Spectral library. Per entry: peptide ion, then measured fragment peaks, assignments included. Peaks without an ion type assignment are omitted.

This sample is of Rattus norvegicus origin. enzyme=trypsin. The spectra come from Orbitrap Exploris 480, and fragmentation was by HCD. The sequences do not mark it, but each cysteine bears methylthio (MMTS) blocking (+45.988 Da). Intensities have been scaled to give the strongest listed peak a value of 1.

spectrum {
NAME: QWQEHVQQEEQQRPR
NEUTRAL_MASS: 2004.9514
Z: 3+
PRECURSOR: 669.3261
- 110.074=0.02 "imm. H"
- 287.150=0.05 "a2"
- 297.136=0.02 "b2-H2O"
- 298.124=0.02 "b2-NH3"
- 315.149=0.02 "b2"
- 342.703=0.02 "y5^2"
- 407.224=0.02 "y6^2"
- 426.182=0.02 "b3-NH3"
- 599.800=0.07 "y9^2"
- 649.334=0.08 "y10^2"
- 663.323=0.43 "parent-H2O^3"
- 663.652=1.00 "parent-NH3^3"
- 717.862=0.14 "y11^2"
- 837.903=0.05 "y13-NH3^2"
- 846.414=0.18 "y13^2"
- 939.464=0.03 "y14^2"
}
Reliability: 0.99

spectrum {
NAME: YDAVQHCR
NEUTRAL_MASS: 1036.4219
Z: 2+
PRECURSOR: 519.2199
- 110.072=0.42 "imm. H"
- 136.076=1.00 "imm. Y"
- 175.119=0.47 "y1"
- 251.102=0.31 "a2"
- 279.097=0.46 "b2"
- 324.112=0.17 "y2"
- 350.135=0.42 "b3"
- 380.173=0.25 "y6^2"
- 437.685=0.20 "y7^2"
- 461.172=0.36 "y3"
- 510.222=0.53 "parent-H2O^2"
- 589.234=0.59 "y4"
- 688.306=0.33 "y5"
- 759.343=0.37 "y6"
- 874.359=0.42 "y7"
}
Reliability: 0.99

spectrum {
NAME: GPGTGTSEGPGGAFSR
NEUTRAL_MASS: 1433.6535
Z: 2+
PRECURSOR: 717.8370
- 127.087=0.35 "a2"
- 155.081=0.30 "b2"
- 175.119=0.16 "y1"
- 212.103=0.18 "b3"
- 262.151=0.10 "y2"
- 269.124=0.07 "int(GPGG)"
- 285.155=0.12 "a4"
- 295.140=0.17 "b4-H2O"
- 313.150=0.23 "b4"
- 352.161=0.12 "b5-H2O"
- 370.170=0.08 "b5"
- 453.210=0.15 "b6-H2O"
- 537.278=0.07 "y5"
- 540.239=0.08 "b7-H2O"
- 594.298=0.05 "y6"
- 603.285=0.05 "y13-H2O^2"
- 612.286=0.06 "y13^2"
- 669.281=0.13 "b8-H2O"
- 680.313=0.10 "y15-H2O^2"
- 687.292=0.11 "b8"
- 689.325=0.27 "y15^2"
- 691.347=0.45 "y7"
- 708.827=0.64 "parent-H2O^2"
- 726.302=0.07 "b9-H2O"
- 748.373=1.00 "y8"
- 877.416=0.37 "y9"
- 964.449=0.71 "y10"
- 1065.495=0.36 "y11"
- 1104.507=0.07 "y12-H2O"
- 1122.517=0.78 "y12"
- 1223.572=0.10 "y13"
- 1262.577=0.06 "y14-H2O"
- 1280.589=0.37 "y14"
}
Reliability: 0.99